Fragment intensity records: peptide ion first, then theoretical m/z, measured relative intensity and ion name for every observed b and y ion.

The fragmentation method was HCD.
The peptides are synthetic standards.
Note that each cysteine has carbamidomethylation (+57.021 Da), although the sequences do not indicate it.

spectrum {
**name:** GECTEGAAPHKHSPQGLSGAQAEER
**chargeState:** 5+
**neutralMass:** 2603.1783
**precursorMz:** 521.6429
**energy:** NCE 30
mass/charge       I [%]       label
===================================
    504.241         100          y4
    433.204          39          y3
    187.071          23          b2
    632.300          22          y5
    304.162          21          y2
    634.623          14      b19+++
    175.119          11          y1
    347.102           9          b3
    658.302           8      b20+++
    951.432           7       b19++
    252.624           6        y4++
    719.686           6      y21+++
    733.853           6       y14++
    847.390           6          y8
    316.654           5        y5++
    986.950           4       b20++
    448.150           3          b4
}

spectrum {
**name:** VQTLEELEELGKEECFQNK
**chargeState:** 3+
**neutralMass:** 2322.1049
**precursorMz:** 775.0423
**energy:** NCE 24
mass/charge       I [%]       label
===================================
   1048.496         100       y17++
    228.134          39          b2
    941.430          19       y15++
    997.972          18       y16++
    876.909          10       y14++
    329.182           8          b3
    812.388           5       y13++
   1112.526           4       y18++
    755.846           4       y12++
   1139.515           3          y9
    570.261           3        y9++
    261.156           2          y2
    954.399           2          y7
    691.324           2       y11++
    626.803           2       y10++
    696.313           2          y5
    825.356           1          y6
    442.266           1          b4
   1252.599           1         y10
    541.750           1        y8++
   1082.494           1          y8
    536.283           1          y4
    147.113           1          y1
    389.214           1          y3
    700.351           1          b6
   1381.642           1         y11
    571.309           1          b5
   1510.684           1         y12
   1071.520           1          b9
   1031.985           1       b17++
   1752.811           1         y14
    894.422           1       b15++
}

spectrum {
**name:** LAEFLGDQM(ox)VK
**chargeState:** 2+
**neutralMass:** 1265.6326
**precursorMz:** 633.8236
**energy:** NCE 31
mass/charge       I [%]       label
===================================
    693.324         100          y6
    185.128          69          b2
    806.408          49          y7
    314.171          39          b3
    953.476          35          y8
   1082.519          18          y9
    461.239          16          b4
    521.275          14          y4
    636.302          11          y5
    147.113          10          y1
    393.217          10          y3
   1153.556           8         y10
    403.707           8        y7++
    246.181           5          y2
}

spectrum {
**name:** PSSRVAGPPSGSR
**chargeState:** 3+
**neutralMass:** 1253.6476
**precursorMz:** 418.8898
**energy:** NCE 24
mass/charge       I [%]       label
===================================
    579.305         100       y12++
    503.257          61          y5
    655.352          49          b7
    535.789          24       y11++
    300.659          18        y6++
    376.706          12        b8++
    328.180          11        b7++
    406.204          10          y4
    598.331           5          b6
    299.669           5        b6++
    657.331           4          y7
    319.172           4          y3
    185.092           3          b2
    600.310           3          y6
    252.132           2        y5++
    527.294           2          b5
    425.233           2        b9++
    175.119           1          y1
    468.749           1       b10++
    492.273           1       y10++
    329.169           1        y7++
    214.616           1        b4++
    728.369           1          y8
    264.150           1        b5++
    752.405           1          b8
    428.225           1          b4
    827.437           1          y9
    262.151           1          y2
}

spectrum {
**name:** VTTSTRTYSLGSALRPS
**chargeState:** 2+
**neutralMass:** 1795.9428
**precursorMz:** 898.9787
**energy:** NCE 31
mass/charge       I [%]       label
===================================
    797.931         100       b15++
    203.103          48          y2
    798.921          31       y15++
    687.378          18          y7
    887.495          14          y9
   1151.605          14         y11
   1050.558          13         y10
    800.462           9          y8
    201.123           9          b2
    646.352           9          b6
   1254.632           9         b12
    359.204           8          y3
    654.357           7       y12++
   1325.670           7         b13
   1438.754           7         b14
    748.397           6       y14++
    630.357           5          y6
    704.881           5       y13++
}